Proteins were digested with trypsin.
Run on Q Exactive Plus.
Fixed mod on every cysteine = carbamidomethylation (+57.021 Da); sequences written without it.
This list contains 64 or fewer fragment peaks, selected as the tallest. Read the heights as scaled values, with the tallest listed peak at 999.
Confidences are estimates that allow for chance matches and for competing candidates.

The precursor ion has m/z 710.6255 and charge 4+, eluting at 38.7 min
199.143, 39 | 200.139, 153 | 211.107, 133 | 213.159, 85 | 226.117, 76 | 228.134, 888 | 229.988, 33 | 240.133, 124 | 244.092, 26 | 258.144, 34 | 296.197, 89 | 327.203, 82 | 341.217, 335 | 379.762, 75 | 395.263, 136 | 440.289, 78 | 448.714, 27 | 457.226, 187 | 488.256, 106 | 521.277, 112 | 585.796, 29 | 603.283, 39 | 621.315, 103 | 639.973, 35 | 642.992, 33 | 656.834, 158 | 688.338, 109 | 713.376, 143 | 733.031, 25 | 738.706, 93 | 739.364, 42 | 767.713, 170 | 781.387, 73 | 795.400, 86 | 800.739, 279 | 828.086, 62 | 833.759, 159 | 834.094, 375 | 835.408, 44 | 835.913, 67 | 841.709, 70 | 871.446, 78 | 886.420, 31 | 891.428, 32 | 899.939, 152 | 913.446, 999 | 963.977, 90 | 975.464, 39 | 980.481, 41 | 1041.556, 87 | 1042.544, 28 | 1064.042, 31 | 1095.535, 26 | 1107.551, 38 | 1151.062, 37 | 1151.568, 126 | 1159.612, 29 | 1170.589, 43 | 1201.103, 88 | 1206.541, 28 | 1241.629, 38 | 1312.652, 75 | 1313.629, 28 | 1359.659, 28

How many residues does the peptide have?
Peptide length = 26 residues.

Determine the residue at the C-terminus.
R, that is, arginine.

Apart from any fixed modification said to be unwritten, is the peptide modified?
None to report.

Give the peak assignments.
488.256 -> y4, 688.338 -> y6 +AE, 913.446 -> y8 +PQ, 457.226 -> y8 2+, 1041.556 -> y9 +K, 521.277 -> y9 2+, 1170.589 -> y10 +E, 585.796 -> y10 2+, 1241.629 -> y11 +A, 621.315 -> y11 2+, 1312.652 -> y12 +A, 656.834 -> y12 2+, 713.376 -> y13 2+ +I, 835.408 -> y15 2+ +ED, 899.939 -> y16 2+ +E, 963.977 -> y17 2+ +K, 642.992 -> y17 3+, 1064.042 -> y19 2+ +SL, 1107.551 -> y20 2+ +S, 738.706 -> y20 3+, 1151.062 -> y21 2+ +S, 767.713 -> y21 3+, 800.739 -> y22 3+ +V, 833.759 -> y23 3+ +V, 871.446 -> y24 3+ +I, 228.134 -> b2 +LN, 341.217 -> b3 +I, 440.289 -> b4 +V, 448.714 -> y8-NH3 2+, 891.428 -> y16-NH3 2+, 211.107 -> b2-NH3, 200.139 -> a2, 199.143 -> VV internal, 213.159 -> IV internal, 226.117 -> PQ internal, 240.133 -> KE-H2O internal, 258.144 -> KE internal, 327.203 -> NIV internal, 834.094 -> y23 3+ M+1, 835.913 -> y15 2+ M+1

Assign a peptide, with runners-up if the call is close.
LNIVVSSSLKEEDIAAEKPQAEGQQR
Estimated confidence: 99%

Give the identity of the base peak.
m/z 913.446 = y8; the last 8 residues (PQAEGQQR), charge 1+.

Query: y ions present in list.
y4, y6, y8, y9, y10, y11, y12, y13, y15, y16, y17, y19, y20, y21, y22, y23 and y24.

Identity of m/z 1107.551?
At m/z 1107.551 the ion is y20 2+, which denotes the last 20 residues (SSLKEEDIAAEKPQAEGQQR), charge 2+.

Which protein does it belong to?
Bifunctional dihydrofolate reductase-thymidylate synthase (Q07422), residues 98 to 123 (not unique: other genes encoding it, 1).